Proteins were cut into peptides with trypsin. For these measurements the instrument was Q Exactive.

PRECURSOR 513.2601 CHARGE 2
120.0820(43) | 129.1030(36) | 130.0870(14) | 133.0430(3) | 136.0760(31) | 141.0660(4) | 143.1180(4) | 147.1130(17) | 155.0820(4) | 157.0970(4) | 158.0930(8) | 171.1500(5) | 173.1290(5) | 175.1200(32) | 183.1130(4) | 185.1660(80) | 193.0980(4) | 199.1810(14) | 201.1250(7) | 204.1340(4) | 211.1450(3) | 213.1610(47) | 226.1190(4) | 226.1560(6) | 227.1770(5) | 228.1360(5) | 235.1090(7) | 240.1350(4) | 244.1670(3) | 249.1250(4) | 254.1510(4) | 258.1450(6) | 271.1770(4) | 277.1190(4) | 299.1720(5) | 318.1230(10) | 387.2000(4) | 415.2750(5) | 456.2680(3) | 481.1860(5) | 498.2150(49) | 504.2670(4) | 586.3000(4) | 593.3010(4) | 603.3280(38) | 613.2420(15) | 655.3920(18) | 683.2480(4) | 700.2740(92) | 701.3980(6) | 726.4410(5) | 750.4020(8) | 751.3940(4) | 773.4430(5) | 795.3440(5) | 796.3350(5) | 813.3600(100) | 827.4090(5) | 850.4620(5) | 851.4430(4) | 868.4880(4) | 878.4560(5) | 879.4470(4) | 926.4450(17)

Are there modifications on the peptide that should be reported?
Modified: yes (carbamidomethylation on C7).

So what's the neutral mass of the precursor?
Neutral mass: 1024.506 Da; formula: (m/z − 1.00728) × 2.

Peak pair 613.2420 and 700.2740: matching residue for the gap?
The distance between the peaks is 87.0320, which fits the residue mass of serine (S), 87.0320.

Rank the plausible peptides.
VLISDYC[Carbamidomethyl]R (firm, 99%)

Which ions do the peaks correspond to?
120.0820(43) [none] | 129.1030(36) [none] | 130.0870(14) [none] | 133.0430(3) [C(cam) immonium] | 136.0760(31) [Y immonium] | 141.0660(4) [none] | 143.1180(4) [none] | 147.1130(17) [none] | 155.0820(4) [none] | 157.0970(4) [none] | 158.0930(8) [y1-NH3] | 171.1500(5) [none] | 173.1290(5) [internal IS-CO] | 175.1200(32) [y1] | 183.1130(4) [internal IS-H2O] | 185.1660(80) [a2] | 193.0980(4) [none] | 199.1810(14) [internal LI-CO] | 201.1250(7) [internal IS] | 204.1340(4) [none] | 211.1450(3) [none] | 213.1610(47) [b2] | 226.1190(4) [none] | 226.1560(6) [none] | 227.1770(5) [internal LI] | 228.1360(5) [none] | 235.1090(7) [none] | 240.1350(4) [none] | 244.1670(3) [none] | 249.1250(4) [none] | 254.1510(4) [none] | 258.1450(6) [none] | 271.1770(4) [none] | 277.1190(4) [none] | 299.1720(5) [none] | 318.1230(10) [y2-NH3] | 387.2000(4) [none] | 415.2750(5) [none] | 456.2680(3) [none] | 481.1860(5) [y3-NH3] | 498.2150(49) [y3] | 504.2670(4) [none] | 586.3000(4) [none] | 593.3010(4) [none] | 603.3280(38) [none] | 613.2420(15) [y4] | 655.3920(18) [none] | 683.2480(4) [y5-NH3] | 700.2740(92) [y5] | 701.3980(6) [none] | 726.4410(5) [none] | 750.4020(8) [none] | 751.3940(4) [none] | 773.4430(5) [none] | 795.3440(5) [y6-H2O] | 796.3350(5) [y6-NH3] | 813.3600(100) [y6] | 827.4090(5) [none] | 850.4620(5) [none] | 851.4430(4) [none] | 868.4880(4) [none] | 878.4560(5) [none] | 879.4470(4) [none] | 926.4450(17) [y7]

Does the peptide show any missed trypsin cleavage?
Missed sites: 0.

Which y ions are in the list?
y1, y3, y4, y5, y6 and y7.